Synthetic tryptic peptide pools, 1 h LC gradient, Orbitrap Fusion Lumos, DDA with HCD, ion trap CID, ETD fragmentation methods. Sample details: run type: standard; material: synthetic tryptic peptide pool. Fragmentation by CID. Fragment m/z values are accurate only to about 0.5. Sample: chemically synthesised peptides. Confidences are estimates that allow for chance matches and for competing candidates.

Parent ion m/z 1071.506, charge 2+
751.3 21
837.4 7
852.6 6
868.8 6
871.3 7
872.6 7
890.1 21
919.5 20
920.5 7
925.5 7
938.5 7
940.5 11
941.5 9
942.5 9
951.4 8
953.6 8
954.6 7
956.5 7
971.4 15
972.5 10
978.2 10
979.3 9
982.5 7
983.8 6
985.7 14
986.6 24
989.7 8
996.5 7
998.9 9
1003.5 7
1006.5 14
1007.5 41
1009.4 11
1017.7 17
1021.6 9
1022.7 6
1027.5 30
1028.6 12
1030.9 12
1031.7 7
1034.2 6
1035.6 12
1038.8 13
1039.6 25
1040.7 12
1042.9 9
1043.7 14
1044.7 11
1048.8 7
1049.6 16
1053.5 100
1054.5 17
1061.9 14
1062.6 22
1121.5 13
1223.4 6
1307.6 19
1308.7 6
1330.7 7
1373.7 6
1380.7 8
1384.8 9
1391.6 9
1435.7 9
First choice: EIYTSLQWDSPAPDTYQK
Confidence in the match: high
Mods: none; Theoretical neutral mass: 2140.9953 Da; Intensity explained: 21%; Bond coverage: 6 of 17; Cleavage: one end was not made by the enzyme
Labelled peaks:
751.3,y6
919.5,y8
920.5,y8 M+1
1003.5,b8-H2O
1006.5,y9
1021.6,b8
1022.7,b8 M+1
1062.6,precursor-H2O^2
1121.5,y10
1223.4,b10
1307.6,y11
1308.7,y11 M+1
1373.7,b12-H2O
1391.6,b12
1435.7,y12